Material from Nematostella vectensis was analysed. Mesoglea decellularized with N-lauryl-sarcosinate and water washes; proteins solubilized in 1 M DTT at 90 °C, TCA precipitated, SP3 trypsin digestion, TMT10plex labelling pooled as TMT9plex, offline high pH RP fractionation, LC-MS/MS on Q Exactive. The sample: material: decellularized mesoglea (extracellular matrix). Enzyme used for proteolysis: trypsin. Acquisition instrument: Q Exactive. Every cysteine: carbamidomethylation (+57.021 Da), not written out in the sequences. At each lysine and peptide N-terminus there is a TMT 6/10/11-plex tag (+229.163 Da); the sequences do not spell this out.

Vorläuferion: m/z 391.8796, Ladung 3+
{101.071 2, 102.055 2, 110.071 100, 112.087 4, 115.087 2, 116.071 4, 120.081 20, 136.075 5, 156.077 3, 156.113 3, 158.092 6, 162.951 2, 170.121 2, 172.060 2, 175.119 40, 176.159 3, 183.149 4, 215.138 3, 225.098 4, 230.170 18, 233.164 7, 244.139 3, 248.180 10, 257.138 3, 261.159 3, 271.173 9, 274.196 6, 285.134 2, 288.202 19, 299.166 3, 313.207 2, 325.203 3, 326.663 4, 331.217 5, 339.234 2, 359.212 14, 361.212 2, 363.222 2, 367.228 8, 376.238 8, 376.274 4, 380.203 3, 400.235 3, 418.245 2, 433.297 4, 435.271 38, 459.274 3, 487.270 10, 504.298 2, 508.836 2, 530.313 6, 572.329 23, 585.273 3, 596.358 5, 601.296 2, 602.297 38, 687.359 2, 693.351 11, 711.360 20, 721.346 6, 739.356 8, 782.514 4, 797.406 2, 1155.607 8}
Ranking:
1) EQDHFLR (0.99)
Modified residues: only the fixed ones
Theoretical neutral mass: 1172.6141 Da
Precursor mass error: +2.4 ppm
Backbone bonds with an ion: 6 of 6
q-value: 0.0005
Taxon: Nematostella vectensis
Stretches of unproven order: none
Peaks accounted for: 101.071 -> imm Q; 102.055 -> imm E; 110.071 -> imm H; 112.087 -> imm R-NH3; 120.081 -> imm F; 158.092 -> y1-NH3; 175.119 -> y1; 230.170 -> cleaved tag; 233.164 -> internal-FL-CO; 257.138 -> internal-HF-CO; 261.159 -> internal-FL; 271.173 -> y2-NH3; 285.134 -> internal-HF; 288.202 -> y2; 331.217 -> a1; 359.212 -> b1; 418.245 -> y3-NH3; 435.271 -> y3; 459.274 -> a2; 487.270 -> b2; 572.329 -> y4; 585.273 -> b3-NH3; 602.297 -> b3; 687.359 -> y5; 711.360 -> a4; 721.346 -> b4-H2O; 739.356 -> b4; 797.406 -> y6-H2O